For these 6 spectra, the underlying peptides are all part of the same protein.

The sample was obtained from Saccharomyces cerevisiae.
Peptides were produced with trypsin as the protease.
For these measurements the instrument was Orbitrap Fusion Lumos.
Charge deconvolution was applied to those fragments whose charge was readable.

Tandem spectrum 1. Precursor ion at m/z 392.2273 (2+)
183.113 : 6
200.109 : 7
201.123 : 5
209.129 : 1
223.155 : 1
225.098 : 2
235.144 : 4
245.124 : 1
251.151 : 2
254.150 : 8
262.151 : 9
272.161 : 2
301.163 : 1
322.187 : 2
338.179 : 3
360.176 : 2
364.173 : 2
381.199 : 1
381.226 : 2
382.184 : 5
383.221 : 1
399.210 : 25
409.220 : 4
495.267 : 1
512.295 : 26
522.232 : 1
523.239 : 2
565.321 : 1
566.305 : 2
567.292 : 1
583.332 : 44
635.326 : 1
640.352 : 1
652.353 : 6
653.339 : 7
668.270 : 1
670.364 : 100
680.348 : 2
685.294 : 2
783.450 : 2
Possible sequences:
  ISALHSR, 0.99
Marked peaks: 183.113 b2-H2O, 201.123 b2, 223.155 int LH-CO, 225.098 int HS, 245.124 y2-NH3, 251.151 int LH, 254.150 b3-H2O, 262.151 y2, 272.161 b3, 322.187 int ALH, 338.179 int LHS, 381.199 y3-H2O, 382.184 y3-NH3, 383.221 parent-H2O++, 399.210 y3, 409.220 int SALH, 495.267 y4-NH3, 512.295 y4, 565.321 y5-H2O, 566.305 y5-NH3, 583.332 y5, 652.353 y6-H2O, 653.339 y6-NH3, 670.364 y6, 783.450 parent

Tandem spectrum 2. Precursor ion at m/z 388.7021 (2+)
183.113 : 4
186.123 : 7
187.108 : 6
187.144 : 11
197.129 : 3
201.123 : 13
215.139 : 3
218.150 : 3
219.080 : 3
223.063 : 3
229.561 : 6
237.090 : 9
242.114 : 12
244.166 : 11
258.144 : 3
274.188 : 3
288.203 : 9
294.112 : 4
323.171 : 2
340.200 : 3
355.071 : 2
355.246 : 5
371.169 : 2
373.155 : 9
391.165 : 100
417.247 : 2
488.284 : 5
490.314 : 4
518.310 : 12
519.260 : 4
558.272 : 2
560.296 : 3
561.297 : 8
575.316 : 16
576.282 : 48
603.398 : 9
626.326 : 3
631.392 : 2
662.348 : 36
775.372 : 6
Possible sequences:
  SLGKPGSM, 0.99
Marked peaks: 183.113 b2-H2O, 186.123 int GK, 201.123 b2, 219.080 y2-H2O, 237.090 y2, 242.114 int PGS, 258.144 b3, 294.112 y3, 340.200 int GKPG, 373.155 y4-H2O, 391.165 y4, 519.260 y5, 558.272 y6-H2O, 576.282 y6

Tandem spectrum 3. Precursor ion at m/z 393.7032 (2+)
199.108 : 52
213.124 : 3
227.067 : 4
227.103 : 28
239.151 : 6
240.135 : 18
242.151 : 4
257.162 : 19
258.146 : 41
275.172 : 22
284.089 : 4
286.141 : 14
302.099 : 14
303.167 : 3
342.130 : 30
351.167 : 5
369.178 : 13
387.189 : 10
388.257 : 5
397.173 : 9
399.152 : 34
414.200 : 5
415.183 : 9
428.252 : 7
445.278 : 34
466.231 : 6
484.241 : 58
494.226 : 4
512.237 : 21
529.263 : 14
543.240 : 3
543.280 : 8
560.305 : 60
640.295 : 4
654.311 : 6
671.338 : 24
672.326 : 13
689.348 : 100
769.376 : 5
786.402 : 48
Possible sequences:
  PEDGLQK, 0.99
Marked peaks: 199.108 a2, 227.103 b2, 242.151 int LQ, 257.162 y2-H2O, 258.146 y2-NH3, 275.172 y2, 284.089 int EDG-H2O, 286.141 int DGL, 302.099 int EDG, 342.130 b3, 388.257 y3, 399.152 b4, 414.200 int DGLQ, 415.183 int EDGL, 428.252 y4-NH3, 445.278 y4, 484.241 a5, 494.226 b5-H2O, 512.237 b5, 543.280 y5-NH3, 560.305 y5, 640.295 b6, 671.338 y6-H2O, 672.326 y6-NH3, 689.348 y6, 786.402 parent

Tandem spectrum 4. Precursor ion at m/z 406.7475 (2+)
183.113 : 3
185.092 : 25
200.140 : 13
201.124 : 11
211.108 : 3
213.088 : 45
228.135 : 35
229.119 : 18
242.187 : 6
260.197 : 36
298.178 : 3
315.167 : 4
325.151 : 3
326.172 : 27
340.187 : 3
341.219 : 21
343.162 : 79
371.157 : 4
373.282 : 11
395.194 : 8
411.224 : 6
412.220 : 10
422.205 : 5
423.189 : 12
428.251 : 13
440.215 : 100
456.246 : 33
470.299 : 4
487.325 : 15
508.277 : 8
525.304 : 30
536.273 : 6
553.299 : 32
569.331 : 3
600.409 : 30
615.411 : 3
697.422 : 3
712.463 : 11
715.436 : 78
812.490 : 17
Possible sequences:
  PDLNILK, 0.99
Marked peaks: 185.092 a2, 200.140 int LN-CO, 201.124 int DL-CO, 213.088 b2, 228.135 int LN, 229.119 int DL, 242.187 y2-H2O, 260.197 y2, 298.178 a3, 326.172 b3, 341.219 int LNI, 343.162 int DLN, 373.282 y3, 412.220 a4, 422.205 b4-H2O, 423.189 b4-NH3, 440.215 b4, 456.246 int DLNI, 470.299 y4-NH3, 487.325 y4, 525.304 a5, 536.273 b5-NH3, 553.299 b5, 600.409 y5, 697.422 y6-H2O, 715.436 y6, 812.490 parent

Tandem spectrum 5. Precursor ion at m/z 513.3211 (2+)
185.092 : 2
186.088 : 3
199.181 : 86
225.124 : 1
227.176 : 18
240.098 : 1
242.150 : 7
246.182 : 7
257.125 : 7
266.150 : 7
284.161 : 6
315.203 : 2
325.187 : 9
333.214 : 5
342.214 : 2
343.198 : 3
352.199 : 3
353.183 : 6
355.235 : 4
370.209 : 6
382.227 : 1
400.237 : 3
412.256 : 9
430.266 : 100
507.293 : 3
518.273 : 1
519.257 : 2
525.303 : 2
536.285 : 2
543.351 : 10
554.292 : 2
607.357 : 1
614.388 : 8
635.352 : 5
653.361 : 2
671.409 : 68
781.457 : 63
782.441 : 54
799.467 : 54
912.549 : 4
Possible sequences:
  LIQGALPSVK, 0.99
Marked peaks: 185.092 int PS, 186.088 int QG, 199.181 a2, 227.176 b2, 242.150 int IQ, 246.182 y2, 257.125 int QGA, 266.150 int PSV-H2O, 284.161 int PSV, 315.203 y3-H2O, 333.214 y3, 355.235 b3, 370.209 int IQGA, 400.237 y8++, 412.256 b4, 430.266 y4, 543.351 y5, 614.388 y6, 671.409 y7, 781.457 y8-H2O, 782.441 y8-NH3, 799.467 y8, 912.549 y9

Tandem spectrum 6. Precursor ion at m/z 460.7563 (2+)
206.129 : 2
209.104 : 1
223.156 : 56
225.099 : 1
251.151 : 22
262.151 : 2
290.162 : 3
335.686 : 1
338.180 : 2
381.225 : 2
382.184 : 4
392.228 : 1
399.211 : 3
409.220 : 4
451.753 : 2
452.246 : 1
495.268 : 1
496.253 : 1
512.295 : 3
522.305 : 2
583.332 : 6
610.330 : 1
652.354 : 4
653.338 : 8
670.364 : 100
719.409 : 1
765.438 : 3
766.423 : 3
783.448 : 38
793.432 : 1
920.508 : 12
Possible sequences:
  HISALHSR, 0.99
Marked peaks: 223.156 a2, 225.099 int HS, 251.151 b2, 262.151 y2, 335.686 y6++, 338.180 b3, 381.225 a4, 382.184 y3-NH3, 392.228 y7++, 399.211 y3, 409.220 b4, 451.753 parent-H2O++, 452.246 parent-NH3++, 495.268 y4-NH3, 512.295 y4, 522.305 b5, 583.332 y5, 652.354 y6-H2O, 653.338 y6-NH3, 670.364 y6, 765.438 y7-H2O, 766.423 y7-NH3, 783.448 y7, 920.508 parent

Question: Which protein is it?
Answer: Acetyl-CoA carboxylase (ACC1, Q00955).